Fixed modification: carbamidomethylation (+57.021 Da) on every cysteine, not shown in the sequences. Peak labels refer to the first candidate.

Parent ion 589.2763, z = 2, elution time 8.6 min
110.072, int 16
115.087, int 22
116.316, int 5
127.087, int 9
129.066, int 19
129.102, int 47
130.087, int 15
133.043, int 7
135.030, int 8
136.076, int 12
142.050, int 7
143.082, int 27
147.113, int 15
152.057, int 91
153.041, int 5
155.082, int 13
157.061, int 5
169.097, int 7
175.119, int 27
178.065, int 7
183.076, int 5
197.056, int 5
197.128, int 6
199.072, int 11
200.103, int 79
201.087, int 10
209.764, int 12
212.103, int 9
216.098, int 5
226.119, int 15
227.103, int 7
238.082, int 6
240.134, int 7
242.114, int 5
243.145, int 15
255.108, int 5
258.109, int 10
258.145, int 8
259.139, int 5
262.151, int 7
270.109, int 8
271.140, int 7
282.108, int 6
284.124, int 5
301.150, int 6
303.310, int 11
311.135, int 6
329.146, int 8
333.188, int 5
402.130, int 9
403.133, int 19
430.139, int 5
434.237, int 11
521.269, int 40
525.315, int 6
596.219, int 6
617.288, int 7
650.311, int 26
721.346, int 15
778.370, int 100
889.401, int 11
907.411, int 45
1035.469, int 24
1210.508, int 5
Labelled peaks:
175.119,y1
262.151,y2
333.188,y3
434.237,y4
521.269,y5
650.311,y6
721.346,y7
778.370,y8
907.411,y9
1035.469,y11
143.082,b2
200.103,b3
271.140,b4
889.401,y9-H2O
115.087,a2
243.145,a4
129.066,internal-AG
183.076,internal-AE-H2O
201.087,internal-AE
258.109,internal-GAE
329.146,internal-AGAE
Potential peptides: {"AAGAEGAESTASR": "99%"}
Modifications: none
Mass error: +0.8 ppm
Cleavages seen: 11 of 12
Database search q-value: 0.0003
Protein: Isoform 2 of NHS-like protein 3 (Nhsl3, A2A7S8-2)
Protein positions: 47-59
Species: Mus musculus
Neutral mass: 1176.538 Da

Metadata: organism=Mus musculus. Conditions of this sample: strain: C57BL/6J; material: isolated lung alveolar type 2 cells; genotype: wild type (WT/CreERT). The digest was prepared with trypsin. Mass spectrometer Q Exactive HF, fragmentation HCD.